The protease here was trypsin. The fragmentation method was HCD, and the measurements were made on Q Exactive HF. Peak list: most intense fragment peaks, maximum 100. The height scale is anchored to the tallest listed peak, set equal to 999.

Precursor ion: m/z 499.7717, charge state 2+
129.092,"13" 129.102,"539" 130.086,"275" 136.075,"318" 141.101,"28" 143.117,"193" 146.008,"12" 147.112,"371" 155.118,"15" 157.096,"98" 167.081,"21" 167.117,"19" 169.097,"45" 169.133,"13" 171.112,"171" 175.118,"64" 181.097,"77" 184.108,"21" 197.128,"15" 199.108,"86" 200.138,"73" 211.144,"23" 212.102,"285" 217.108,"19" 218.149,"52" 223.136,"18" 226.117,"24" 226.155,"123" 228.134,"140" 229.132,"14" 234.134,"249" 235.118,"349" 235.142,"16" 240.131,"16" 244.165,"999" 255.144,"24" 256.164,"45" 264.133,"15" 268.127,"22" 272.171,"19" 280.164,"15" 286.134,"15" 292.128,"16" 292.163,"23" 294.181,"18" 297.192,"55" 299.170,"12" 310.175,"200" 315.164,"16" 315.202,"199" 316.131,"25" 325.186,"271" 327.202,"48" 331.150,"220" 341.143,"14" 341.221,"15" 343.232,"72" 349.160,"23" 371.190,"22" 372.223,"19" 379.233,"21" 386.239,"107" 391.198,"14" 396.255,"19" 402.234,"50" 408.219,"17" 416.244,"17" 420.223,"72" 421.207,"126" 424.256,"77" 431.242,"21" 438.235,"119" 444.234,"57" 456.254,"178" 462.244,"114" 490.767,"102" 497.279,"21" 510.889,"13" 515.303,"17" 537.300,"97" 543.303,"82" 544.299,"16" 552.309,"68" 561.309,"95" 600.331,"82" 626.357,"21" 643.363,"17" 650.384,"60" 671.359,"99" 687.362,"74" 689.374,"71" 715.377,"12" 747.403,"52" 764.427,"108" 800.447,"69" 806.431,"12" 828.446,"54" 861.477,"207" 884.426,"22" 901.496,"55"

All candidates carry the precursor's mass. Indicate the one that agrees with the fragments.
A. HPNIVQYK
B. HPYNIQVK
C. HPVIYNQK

Choice A, HPNIVQYK. b and y ion matches: 13 for A, 6 for B and 5 for C.

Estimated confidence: high, 99%
Fragment assignments:
mz,ion
129.10,y1-H2O
130.09,y1-NH3
136.08,imm Y
147.11,y1
217.11,b2-H2O
235.12,b2
292.16,y2-H2O
310.18,y2
325.19,PNI internal
327.20,NIV internal
331.15,b3-H2O
349.16,b3
391.20,VQY internal
420.22,y3-H2O
421.21,y3-NH3
424.26,PNIV internal
431.24,y7²⁺
438.24,y3
444.23,b4-H2O
462.24,b4
490.77,parent-H2O²⁺
537.30,y4
543.30,b5-H2O
552.31,PNIVQ internal
561.31,b5
650.38,y5
671.36,b6-H2O
689.37,b6
715.38,PNIVQY internal
747.40,y6-NH3
764.43,y6
861.48,y7